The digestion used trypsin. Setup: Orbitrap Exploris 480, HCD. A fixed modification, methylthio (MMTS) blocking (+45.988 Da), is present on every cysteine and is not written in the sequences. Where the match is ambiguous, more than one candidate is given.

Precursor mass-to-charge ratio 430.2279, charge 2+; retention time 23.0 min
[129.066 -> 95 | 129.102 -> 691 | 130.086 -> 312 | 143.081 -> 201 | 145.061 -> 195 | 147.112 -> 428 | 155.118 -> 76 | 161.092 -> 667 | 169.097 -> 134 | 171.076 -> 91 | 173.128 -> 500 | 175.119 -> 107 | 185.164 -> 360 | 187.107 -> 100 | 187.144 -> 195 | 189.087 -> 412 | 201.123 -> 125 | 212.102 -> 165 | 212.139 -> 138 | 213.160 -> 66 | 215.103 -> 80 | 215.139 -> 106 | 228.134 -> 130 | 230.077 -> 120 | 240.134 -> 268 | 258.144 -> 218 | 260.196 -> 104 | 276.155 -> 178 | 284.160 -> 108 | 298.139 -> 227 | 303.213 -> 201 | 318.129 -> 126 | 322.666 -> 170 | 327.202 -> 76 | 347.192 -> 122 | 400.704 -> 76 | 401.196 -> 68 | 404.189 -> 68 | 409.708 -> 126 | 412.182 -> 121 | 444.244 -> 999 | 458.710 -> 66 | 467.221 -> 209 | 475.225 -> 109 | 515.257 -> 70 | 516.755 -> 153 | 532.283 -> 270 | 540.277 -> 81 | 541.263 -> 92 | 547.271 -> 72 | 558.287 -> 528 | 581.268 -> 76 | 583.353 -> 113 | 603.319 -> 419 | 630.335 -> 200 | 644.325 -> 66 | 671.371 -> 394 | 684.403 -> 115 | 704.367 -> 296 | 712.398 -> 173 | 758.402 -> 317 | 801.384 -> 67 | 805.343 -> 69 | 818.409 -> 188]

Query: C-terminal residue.
The residue is lysine (K).

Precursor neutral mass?
Mass (neutral) 858.441 Da, computed as (m/z − 1.00728) × 2.

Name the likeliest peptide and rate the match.
TSINPAEK
Confidence: 0.99

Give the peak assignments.
mz,ion
129.102,y1-H2O
130.086,y1-NH3
147.112,y1
161.092,a2
171.076,b2-H2O
189.087,b2
258.144,y2-H2O
276.155,y2
284.160,b3-H2O
298.139,int PAE
347.192,y3
412.182,int NPAE
444.244,y4
540.277,y5-H2O
541.263,y5-NH3
558.287,y5
671.371,y6
758.402,y7

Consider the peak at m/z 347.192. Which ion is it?
m/z 347.192: y3, the last 3 residues (AEK), charge 1+.

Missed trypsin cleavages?
Count: 0.

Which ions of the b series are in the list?
b2.